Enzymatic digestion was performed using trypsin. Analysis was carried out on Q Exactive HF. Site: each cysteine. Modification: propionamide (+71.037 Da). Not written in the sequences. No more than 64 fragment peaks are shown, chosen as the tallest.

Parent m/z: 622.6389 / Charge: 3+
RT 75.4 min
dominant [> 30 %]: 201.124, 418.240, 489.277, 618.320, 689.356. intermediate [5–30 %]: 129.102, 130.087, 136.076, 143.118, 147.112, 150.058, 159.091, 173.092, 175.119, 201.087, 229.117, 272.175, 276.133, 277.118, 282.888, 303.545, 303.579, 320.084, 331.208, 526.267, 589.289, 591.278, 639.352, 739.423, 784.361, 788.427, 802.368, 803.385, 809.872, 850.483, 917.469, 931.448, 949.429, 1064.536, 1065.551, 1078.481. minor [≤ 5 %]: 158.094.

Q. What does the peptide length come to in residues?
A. Its length is 18 residues.

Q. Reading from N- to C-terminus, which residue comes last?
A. Arginine, symbol R.

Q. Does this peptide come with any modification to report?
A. Negative.

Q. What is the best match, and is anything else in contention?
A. WLSDGSGVFEVAEASGVR, probability 99%

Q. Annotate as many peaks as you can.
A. 689.356 = y7, 618.320 = y6, 489.277 = y5, 201.124 = int(LS), 418.240 = y4, 788.427 = y8, 175.119 = y1, 802.368 = b8, 277.118 = int(FE), 1078.481 = b10, 272.175 = a2, 917.469 = y9, 229.117 = int(EV), 201.087 = int(AE), 331.208 = y3, 159.091 = imm. W, 784.361 = b8-H2O, 1064.536 = y10, 173.092 = int(AE-CO), 158.094 = y1-NH3

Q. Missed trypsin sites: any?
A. Zero missed sites.